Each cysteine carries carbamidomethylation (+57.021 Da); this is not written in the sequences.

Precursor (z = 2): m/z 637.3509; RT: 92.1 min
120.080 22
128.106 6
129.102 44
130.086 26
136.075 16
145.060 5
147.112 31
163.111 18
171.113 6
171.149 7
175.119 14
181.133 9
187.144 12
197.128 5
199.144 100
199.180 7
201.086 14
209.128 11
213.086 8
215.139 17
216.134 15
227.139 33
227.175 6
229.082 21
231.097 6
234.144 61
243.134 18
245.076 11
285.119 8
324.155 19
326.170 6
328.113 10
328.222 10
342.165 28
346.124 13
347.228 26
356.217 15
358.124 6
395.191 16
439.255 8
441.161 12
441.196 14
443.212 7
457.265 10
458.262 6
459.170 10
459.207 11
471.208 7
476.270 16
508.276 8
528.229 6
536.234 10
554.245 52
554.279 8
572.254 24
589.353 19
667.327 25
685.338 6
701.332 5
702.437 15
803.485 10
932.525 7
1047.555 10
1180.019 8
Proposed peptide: [Delta:H(2)C(2)]-LSDETLLEISK - highly likely, 90%
Modifications: an acetaldehyde adduct on the N-terminus | Monoisotopic mass: 1272.6813 Da | Precursor error: +4.7 ppm | Bonds covered: 9 of 10 | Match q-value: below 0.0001 | Stretches of unproven order: L1-S2
Labelled peaks: 147.112 (y1), 234.144 (y2), 347.228 (y3), 476.270 (y4), 589.353 (y5), 702.437 (y6), 803.485 (y7), 932.525 (y8), 1047.555 (y9), 227.139 (b2), 342.165 (b3), 471.208 (b4), 572.254 (b5), 685.338 (b6), 129.102 (y1-H2O), 130.086 (y1-NH3), 216.134 (y2-H2O), 458.262 (y4-H2O), 209.128 (b2-H2O), 324.155 (b3-H2O), 554.245 (b5-H2O), 667.327 (b6-H2O), 199.144 (a2), 443.212 (a4), 187.144 (int(TL-CO)), 197.128 (int(TL-H2O)), 199.180 (int(LL-CO)), 213.086 (int(ET-H2O)), 215.139 (int(TL)), 227.175 (int(LL)), 231.097 (int(ET)), 243.134 (int(LE)), 245.076 (int(DE)), 328.113 (int(DET-H2O)), 328.222 (int(TLL)), 346.124 (int(DET)), 356.217 (int(LLE)), 457.265 (int(ETLL)), 459.207 (int(DETL))

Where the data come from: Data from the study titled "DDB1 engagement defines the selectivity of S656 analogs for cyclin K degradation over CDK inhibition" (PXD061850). Species of origin: Homo sapiens. The protease here was trypsin. Mass spectrometer: Q Exactive HF. Fragmentation method: HCD.